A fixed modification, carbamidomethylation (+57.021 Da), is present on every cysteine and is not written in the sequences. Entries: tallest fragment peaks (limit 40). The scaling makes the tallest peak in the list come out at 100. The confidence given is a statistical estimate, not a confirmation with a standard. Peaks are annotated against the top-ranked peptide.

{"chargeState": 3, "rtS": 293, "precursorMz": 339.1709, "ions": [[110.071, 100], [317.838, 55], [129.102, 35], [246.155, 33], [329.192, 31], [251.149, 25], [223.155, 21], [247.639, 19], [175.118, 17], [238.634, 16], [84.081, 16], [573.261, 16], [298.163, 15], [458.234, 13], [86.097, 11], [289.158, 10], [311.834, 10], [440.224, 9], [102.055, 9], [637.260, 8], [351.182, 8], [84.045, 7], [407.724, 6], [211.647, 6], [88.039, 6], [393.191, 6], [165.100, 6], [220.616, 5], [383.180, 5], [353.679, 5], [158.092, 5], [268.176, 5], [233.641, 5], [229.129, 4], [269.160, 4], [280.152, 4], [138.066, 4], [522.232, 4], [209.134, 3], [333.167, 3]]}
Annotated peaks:
175.118,y1
246.155,y2
393.191,y3
522.232,y4
637.260,y5
383.180,y6^2
251.149,b2
247.639,b4^2
158.092,y1-17
229.129,y2-17
329.192,y3-64
458.234,y4-64
573.261,y5-64
351.182,y6-64^2
238.634,b4-18^2
223.155,a2
317.838,precursor-64^3
333.167,precursor-18^3
84.045,imm(E-18)
84.081,imm(K-17)
86.097,imm(L/I)
88.039,imm(D)
102.055,imm(E)
110.071,imm(H)
Candidates:
* HLKDEM(+15.99)AR (99%)
PTMs: oxidation on M6 | Molecular formula: C41H70N14O14S | Theoretical neutral mass: 1014.4917 Da | Precursor error: -0.8 ppm | Protein: Desmin (Des, P31001) | Species: Mus musculus | Precursor neutral mass: 1014.491 Da | Residues whose order the peaks leave open: H1-L2

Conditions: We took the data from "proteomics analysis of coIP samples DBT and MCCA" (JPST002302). Biological source: Mus musculus. The sample: genotype: wild type; treatment: IgG control pull-down. The protein sample was treated with trypsin for digestion. How were the spectra acquired? On Q Exactive, using HCD.